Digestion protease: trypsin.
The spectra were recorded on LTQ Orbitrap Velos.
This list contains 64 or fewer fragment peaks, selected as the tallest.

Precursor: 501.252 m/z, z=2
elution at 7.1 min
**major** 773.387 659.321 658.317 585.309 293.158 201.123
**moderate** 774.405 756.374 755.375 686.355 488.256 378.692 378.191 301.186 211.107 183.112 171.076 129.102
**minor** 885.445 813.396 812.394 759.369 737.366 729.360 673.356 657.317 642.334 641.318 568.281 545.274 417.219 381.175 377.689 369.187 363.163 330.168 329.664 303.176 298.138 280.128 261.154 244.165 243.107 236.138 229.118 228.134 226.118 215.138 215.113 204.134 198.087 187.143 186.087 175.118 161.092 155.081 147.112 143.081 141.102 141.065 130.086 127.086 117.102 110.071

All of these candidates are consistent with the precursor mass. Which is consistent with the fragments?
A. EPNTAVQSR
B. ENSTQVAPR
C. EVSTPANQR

C: EVSTPANQR. The b and y ion matches total 1 for A, 1 for B and 9 for C.

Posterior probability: 0.99
Annotated peaks: y_1+ = 175.118, y_2+ = 303.176, y_3+ = 417.219, y_4+ = 488.256, y_5+ = 585.309, y_5++ = 293.158, y_6+ = 686.355, y_7+ = 773.387, b_2+ = 229.118, y_5-NH3+ = 568.281, y_7-H2O+ = 755.375, y_7-H2O++ = 378.191, b_2-H2O+ = 211.107, b_3-H2O+ = 298.138, a_2+ = 201.123, int. AN = 186.087, int. NQ-CO = 215.113, int. NQ = 243.107